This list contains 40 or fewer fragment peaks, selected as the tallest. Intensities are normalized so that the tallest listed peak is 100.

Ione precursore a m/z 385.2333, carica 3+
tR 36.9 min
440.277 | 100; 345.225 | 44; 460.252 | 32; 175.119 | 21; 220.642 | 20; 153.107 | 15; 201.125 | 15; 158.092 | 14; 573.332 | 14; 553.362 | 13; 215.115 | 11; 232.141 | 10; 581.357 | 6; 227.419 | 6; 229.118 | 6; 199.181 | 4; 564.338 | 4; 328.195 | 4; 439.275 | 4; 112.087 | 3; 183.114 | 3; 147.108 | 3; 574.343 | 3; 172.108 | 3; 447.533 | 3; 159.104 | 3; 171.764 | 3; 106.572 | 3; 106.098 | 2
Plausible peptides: {"[iTRAQ8plex]-YLLDIGR": "fair", "[iTRAQ8plex]-YLIDLGR": "speculative"}
I/L variants: identical fragment masses.
Neutral mass: 1152.678 Da
Marked peaks for the leading candidate:
- 175.119: y1 +R
- 232.141: y2 +G
- 345.225: y3 +I
- 460.252: y4 +D
- 573.332: y5 +L
- 581.357: b2 +[iTRAQ8plex]-YL
- 158.092: y1-NH3
- 215.115: y2-NH3
- 328.195: y3-NH3
- 440.277: a1
- 553.362: a2
- 201.125: int. LD-CO
- 229.118: int. LD
- 112.087: immonium R-NH3

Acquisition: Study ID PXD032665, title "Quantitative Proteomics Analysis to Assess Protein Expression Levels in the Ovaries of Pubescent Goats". The origin of the sample is Capra hircus. Conditions of this sample: strain: Anhui white goat; material: ovary; itraq mix: prepubertal and pubertal ovaries. Protease for the digest: trypsin. Acquisition was done on Q Exactive HF.